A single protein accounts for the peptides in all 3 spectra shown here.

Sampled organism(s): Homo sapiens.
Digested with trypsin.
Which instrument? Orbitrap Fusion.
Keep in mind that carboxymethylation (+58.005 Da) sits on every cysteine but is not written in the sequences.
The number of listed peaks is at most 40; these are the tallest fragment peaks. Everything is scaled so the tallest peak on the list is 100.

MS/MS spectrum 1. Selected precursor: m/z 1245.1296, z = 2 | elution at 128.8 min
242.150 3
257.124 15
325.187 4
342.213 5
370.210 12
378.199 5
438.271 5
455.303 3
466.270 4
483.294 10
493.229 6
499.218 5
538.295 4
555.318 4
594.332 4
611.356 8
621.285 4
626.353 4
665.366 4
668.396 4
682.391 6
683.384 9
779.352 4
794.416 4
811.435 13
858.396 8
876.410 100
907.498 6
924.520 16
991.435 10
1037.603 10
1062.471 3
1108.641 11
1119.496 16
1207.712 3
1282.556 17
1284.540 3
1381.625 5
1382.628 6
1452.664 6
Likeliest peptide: AGQILQAELLAVYGADPGTQDSSGK
Confidence in the match: high, 99%
Interpreted peaks:
* 876.410 = y9
* 1282.556 = y13
* 1119.496 = y12
* 924.520 = b9
* 257.124 = b3
* 811.435 = b8
* 370.210 = b4
* 1108.641 = b11
* 1037.603 = b10
* 483.294 = b5
* 991.435 = y10
* 611.356 = b6
* 858.396 = y9-H2O
* 1382.628 = y14 13C
* 907.498 = b9-NH3
* 1452.664 = y15
* 493.229 = y5
* 682.391 = b7
* 1381.625 = y14
* 378.199 = y4
* 499.218 = internal PGTQD
* 342.213 = a4
* 665.366 = b7-NH3
* 621.285 = y6
* 779.352 = y8
* 594.332 = b6-NH3
* 466.270 = b5-NH3
* 1207.712 = b12
* 1062.471 = y11
* 242.150 = internal QI

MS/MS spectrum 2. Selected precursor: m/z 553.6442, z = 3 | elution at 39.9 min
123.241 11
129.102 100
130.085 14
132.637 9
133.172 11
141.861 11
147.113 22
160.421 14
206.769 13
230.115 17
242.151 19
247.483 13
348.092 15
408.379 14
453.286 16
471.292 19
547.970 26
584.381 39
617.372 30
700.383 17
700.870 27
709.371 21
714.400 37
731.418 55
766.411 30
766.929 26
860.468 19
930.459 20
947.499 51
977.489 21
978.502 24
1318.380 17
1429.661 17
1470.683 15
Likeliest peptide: KLQTLQSENSNLRK
Confidence in the match: high, 99%
Interpreted peaks:
* 129.102 = y1-H2O
* 731.418 = y6
* 947.499 = y8
* 584.381 = b5
* 714.400 = y6-NH3
* 617.372 = y5
* 700.870 = y12-NH3²⁺
* 547.970 = p-NH3³⁺
* 147.113 = y1
* 709.371 = y12²⁺
* 930.459 = y8-NH3
* 860.468 = y7
* 471.292 = b4
* 242.151 = internal LQ
* 230.115 = internal QT
* 453.286 = b4-H2O
* 130.085 = y1-NH3

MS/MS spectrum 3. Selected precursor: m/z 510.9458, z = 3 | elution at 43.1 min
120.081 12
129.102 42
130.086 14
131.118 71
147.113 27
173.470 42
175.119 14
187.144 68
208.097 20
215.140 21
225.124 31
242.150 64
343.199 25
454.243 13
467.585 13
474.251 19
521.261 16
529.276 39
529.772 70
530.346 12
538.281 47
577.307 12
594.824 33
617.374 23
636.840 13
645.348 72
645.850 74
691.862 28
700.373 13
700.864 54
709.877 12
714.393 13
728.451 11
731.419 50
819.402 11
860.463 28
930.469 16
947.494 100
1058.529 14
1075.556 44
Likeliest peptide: LQTLQSENSNLRK
Confidence in the match: high, 99%
Interpreted peaks:
* 947.494 = y8
* 645.850 = y11²⁺ 13C
* 645.348 = y11²⁺
* 529.772 = y9-NH3²⁺
* 187.144 = internal TL-CO
* 242.150 = b2
* 700.864 = y12-NH3²⁺
* 731.419 = y6
* 538.281 = y9²⁺
* 1075.556 = y9
* 129.102 = y1-H2O
* 529.276 = y9-H2O²⁺
* 594.824 = y10²⁺
* 225.124 = b2-NH3
* 860.463 = y7
* 147.113 = y1
* 343.199 = b3
* 617.374 = y5
* 215.140 = internal TL
* 474.251 = y8²⁺
* 930.469 = y8-NH3
* 1058.529 = y9-NH3
* 130.086 = y1-NH3
* 700.373 = y12-H2O²⁺
* 714.393 = y6-NH3
* 636.840 = y11-NH3²⁺
* 530.346 = y4

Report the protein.
ARF GTPase-activating protein GIT2 (GIT2, Q14161).

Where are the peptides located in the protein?
AGQILQAELLAVYGADPGTQDSSGK (177-201), KLQTLQSENSNLRK (464-477), LQTLQSENSNLRK (465-477).

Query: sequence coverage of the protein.
Together they cover 39 out of 759 residues (5%).